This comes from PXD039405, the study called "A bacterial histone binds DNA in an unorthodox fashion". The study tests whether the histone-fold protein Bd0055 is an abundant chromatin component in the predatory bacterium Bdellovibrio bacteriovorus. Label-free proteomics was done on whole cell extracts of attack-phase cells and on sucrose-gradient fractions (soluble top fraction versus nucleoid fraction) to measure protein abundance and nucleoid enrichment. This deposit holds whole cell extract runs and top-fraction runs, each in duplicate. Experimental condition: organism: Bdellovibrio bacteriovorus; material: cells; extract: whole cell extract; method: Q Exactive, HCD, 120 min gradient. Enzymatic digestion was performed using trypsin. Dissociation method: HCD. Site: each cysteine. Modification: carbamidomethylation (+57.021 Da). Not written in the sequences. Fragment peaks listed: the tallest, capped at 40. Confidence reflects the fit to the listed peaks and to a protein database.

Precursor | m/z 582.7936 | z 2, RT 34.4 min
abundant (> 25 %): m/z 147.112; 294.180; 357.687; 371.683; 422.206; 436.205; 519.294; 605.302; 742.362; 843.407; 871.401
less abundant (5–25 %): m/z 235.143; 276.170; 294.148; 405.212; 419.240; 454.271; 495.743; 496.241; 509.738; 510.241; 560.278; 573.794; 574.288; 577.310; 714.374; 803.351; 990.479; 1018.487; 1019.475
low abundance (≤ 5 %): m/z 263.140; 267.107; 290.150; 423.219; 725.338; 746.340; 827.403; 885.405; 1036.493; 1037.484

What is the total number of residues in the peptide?
It contains 9 residues.

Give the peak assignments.
m/z 436.205: b7(2+)
m/z 871.401: b7
m/z 294.180: y2
m/z 742.362: b6
m/z 371.683: b6(2+)
m/z 147.112: y1
m/z 843.407: a7
m/z 605.302: b5
m/z 510.241: b8(2+) M+1
m/z 509.738: b8(2+)
m/z 405.212: y3-H2O
m/z 276.170: y2-H2O
m/z 235.143: a2
m/z 419.240: b3
m/z 573.794: parent-H2O(2+)
m/z 294.148: b5-H2O(2+)
m/z 560.278: y4
m/z 577.310: a5
m/z 423.219: y3
m/z 885.405: y7-NH3
m/z 267.107: internal EH
m/z 746.340: y6
m/z 725.338: b6-NH3
m/z 263.140: b2

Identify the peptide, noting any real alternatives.
YVRGEHEFK 0.99